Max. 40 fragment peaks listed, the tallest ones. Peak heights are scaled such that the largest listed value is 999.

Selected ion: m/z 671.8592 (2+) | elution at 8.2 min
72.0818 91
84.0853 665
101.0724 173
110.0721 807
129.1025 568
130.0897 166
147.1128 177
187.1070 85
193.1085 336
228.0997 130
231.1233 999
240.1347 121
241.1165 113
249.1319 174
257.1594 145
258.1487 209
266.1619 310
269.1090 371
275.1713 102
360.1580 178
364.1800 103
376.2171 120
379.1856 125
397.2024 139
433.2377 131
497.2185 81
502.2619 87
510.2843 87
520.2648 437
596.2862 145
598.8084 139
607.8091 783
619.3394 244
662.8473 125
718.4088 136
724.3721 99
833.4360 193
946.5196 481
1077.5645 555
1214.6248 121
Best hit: KHMLDVVSGTQK
Confidence: 99%
Modified residues: none
Molecular formula: C57H99N17O18S
Explained intensity: 75%
Annotated peaks:
72.0818 91 V immonium
84.0853 665 ?
101.0724 173 Q immonium
110.0721 807 H immonium
129.1025 568 y1-H2O
130.0897 166 y1-NH3
147.1128 177 y1
187.1070 85 internal VS
193.1085 336 ?
228.0997 130 ?
231.1233 999 ?
240.1347 121 ?
241.1165 113 ?
249.1319 174 b2-NH3
257.1594 145 y2-H2O
258.1487 209 y2-NH3
266.1619 310 b2
269.1090 371 internal HM
275.1713 102 y2
360.1580 178 internal MLD
364.1800 103 ?
376.2171 120 y3
379.1856 125 b3-H2O
397.2024 139 b3
433.2377 131 y4
497.2185 81 internal HMLD
502.2619 87 y5-H2O
510.2843 87 b4
520.2648 437 y5
596.2862 145 ?
598.8084 139 b11²⁺
607.8091 783 y11²⁺
619.3394 244 y6
662.8473 125 prec-H2O²⁺
718.4088 136 y7
724.3721 99 b6
833.4360 193 y8
946.5196 481 y9
1077.5645 555 y10
1214.6248 121 y11

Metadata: The sample comes from Apis mellifera. Sample details: material: sperm; time: adult male, 2-3 weeks after emergence; method: MudPIT, strong cation exchange then C18, Agilent QTOF. Enzymatic digestion was performed using trypsin.